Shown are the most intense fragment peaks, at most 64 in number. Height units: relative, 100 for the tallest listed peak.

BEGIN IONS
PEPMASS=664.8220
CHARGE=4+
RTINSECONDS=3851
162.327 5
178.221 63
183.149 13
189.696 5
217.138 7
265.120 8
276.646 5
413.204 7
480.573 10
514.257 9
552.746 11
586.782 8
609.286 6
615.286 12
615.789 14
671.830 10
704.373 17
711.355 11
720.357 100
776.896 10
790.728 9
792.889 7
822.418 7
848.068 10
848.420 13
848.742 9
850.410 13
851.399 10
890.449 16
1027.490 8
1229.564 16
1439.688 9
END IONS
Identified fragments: [(704.373, "y6+"), (890.449, "y7+"), (1027.490, "y8+"), (514.257, "y8++"), (1229.564, "y10+"), (615.286, "y10++"), (671.830, "y11++"), (1439.688, "y12+"), (720.357, "y12++"), (480.573, "y12+++"), (776.896, "y13++"), (790.728, "y18+++"), (848.068, "y20+++"), (552.746, "b8++"), (609.286, "b9++"), (711.355, "y12-H2O++"), (413.204, "internal PISD"), (615.789, "y10++ isotope")]
Best candidate: NGDFHYK[+114.0429]QIPISDHWSQNLSR (confidence 0.90)
PTMs: a diglycine remnant of ubiquitin on K7
Mass error: +0.4 ppm
Bond coverage: 9 of 20
Neutral mass: 2655.259 Da
Order taken from the database: G2-D3, F4-Q8, S12-D13, S16-R21

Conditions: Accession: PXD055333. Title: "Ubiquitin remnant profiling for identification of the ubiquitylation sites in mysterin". The sample is from Homo sapiens. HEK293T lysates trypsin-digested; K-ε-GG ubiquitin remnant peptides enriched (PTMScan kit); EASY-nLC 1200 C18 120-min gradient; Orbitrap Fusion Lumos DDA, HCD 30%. Experimental condition: strain: HEK293T; material: cells; genotype: mysterin RING finger mutant (H4014N) overexpression; extract: K-ε-GG ubiquitin remnant peptide enrichment. Proteins were subjected to digestion with trypsin. Acquired on Orbitrap Fusion Lumos with HCD.